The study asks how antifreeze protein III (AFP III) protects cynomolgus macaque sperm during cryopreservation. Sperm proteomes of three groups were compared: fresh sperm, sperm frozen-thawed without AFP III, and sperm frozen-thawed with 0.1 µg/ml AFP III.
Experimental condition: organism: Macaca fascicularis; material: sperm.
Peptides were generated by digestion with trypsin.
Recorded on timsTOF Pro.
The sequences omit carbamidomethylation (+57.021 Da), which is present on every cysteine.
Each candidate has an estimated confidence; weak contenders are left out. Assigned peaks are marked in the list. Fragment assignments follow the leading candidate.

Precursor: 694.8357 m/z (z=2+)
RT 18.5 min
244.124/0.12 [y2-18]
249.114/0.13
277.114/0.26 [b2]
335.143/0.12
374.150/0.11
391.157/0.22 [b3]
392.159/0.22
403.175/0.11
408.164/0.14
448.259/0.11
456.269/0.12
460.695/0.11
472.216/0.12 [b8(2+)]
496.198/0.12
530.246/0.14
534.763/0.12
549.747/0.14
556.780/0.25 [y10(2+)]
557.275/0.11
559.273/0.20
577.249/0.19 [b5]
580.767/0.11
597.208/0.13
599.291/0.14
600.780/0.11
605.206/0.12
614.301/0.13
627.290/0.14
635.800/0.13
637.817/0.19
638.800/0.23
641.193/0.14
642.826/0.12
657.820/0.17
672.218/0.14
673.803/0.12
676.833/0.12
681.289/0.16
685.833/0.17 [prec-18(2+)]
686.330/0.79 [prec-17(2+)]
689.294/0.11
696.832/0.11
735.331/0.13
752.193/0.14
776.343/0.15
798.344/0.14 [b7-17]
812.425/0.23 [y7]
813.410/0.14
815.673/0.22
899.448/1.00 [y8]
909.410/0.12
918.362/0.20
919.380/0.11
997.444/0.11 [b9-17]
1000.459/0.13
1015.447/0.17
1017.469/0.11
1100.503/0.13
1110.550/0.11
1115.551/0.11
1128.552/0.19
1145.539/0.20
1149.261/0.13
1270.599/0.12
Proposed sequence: EFNVSHTQALDK
Probability: 0.55
Alternative assignments: -
Observed mass: 1387.657 Da